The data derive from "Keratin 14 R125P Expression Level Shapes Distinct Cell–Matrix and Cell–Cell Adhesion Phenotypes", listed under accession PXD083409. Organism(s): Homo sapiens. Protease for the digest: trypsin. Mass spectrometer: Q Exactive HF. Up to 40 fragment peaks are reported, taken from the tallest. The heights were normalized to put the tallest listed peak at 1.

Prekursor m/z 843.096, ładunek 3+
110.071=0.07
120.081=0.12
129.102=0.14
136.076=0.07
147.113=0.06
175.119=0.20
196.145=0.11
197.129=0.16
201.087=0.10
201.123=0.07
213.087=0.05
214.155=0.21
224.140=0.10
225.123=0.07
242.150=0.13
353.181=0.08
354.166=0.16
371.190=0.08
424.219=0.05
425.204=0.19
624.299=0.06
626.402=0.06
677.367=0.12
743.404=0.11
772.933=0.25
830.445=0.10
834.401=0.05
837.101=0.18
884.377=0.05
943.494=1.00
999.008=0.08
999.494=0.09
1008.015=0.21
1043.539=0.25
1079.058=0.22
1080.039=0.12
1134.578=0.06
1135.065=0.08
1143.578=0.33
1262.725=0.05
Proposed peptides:
* QLEAAEPEDAELTFGSGRPQLLR: 90%
Modifications: none
Calculated mass: 2526.2714 Da
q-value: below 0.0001
Source protein: KN motif and ankyrin repeat domain-containing protein 4 (KANK4, Q5T7N3)
Protein positions: 139-161
Order taken from the database: Q1-L2, P7-E8, A10-R18, P19-L22
Peaks accounted for:
| m/z | ion |
|---|---|
| 175.119 | y1+ |
| 626.402 | y5+ |
| 772.933 | y14++ |
| 830.445 | y15++ |
| 943.494 | y17++ |
| 1008.015 | y18++ |
| 1043.539 | y19++ |
| 1079.058 | y20++ |
| 1143.578 | y21++ |
| 242.150 | b2+ |
| 371.190 | b3+ |
| 999.008 | y18-H2O++ |
| 999.494 | y18-NH3++ |
| 1134.578 | y21-H2O++ |
| 1135.065 | y21-NH3++ |
| 224.140 | b2-H2O+ |
| 225.123 | b2-NH3+ |
| 353.181 | b3-H2O+ |
| 354.166 | b3-NH3+ |
| 424.219 | b4-H2O+ |
| 425.204 | b4-NH3+ |
| 624.299 | b6-H2O+ |
| 214.155 | a2+ |
| 837.101 | prec-H2O+++ |
| 201.087 | internal EA |
| 120.081 | imm F |